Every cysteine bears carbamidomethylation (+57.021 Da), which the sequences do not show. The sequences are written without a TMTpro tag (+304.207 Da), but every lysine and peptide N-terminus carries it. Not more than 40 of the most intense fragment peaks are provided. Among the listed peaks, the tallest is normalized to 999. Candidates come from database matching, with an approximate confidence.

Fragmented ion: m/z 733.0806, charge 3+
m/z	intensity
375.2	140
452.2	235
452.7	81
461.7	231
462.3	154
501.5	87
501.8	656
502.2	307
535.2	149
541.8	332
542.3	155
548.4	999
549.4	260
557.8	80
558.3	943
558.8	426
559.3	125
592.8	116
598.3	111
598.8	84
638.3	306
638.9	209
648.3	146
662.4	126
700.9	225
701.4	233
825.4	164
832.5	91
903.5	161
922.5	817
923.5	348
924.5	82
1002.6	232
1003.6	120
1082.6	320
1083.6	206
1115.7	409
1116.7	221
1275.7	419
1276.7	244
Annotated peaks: y2 +PK 548.4 | y3 +N 662.4 | y5 +PY 922.5 | y5++ 461.7 | y6 +C 1082.6 | y6++ 541.8 | y7++ +L 598.3 | y8++ +V 648.3 | b7 832.5 | b8 +A 903.5 | b8++ 452.2 | b9 +V 1002.6 | b9++ 501.8 | b10 +L 1115.7 | b10++ 558.3 | b11 +C 1275.7 | b11++ 638.3 | y4 or b14++ 825.4 | y2 13C 549.4 | y5 13C 923.5 | b9 13C 1003.6 | y6 13C 1083.6 | b10 13C 1116.7 | b11 13C 1276.7
Proposed peptide: GVAGGSVAVLCPYNPK
Est. probability: 0.99
Other candidates: -
Modifications: only the fixed ones
Chemical formula: C86[13C]14H163N21[15N]4O27S
Theoretical neutral mass: 2196.2222 Da
Error: -1.0 ppm
Cleavages seen: 7 of 15
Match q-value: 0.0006
Protein's organism: Macaca mulatta
Observed mass: 2196.220 Da

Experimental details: Species: Macaca mulatta. Peptides were generated by digestion with trypsin. Instrument of acquisition: Orbitrap Fusion. MS2 resolution: low (0.5 m/z tolerance).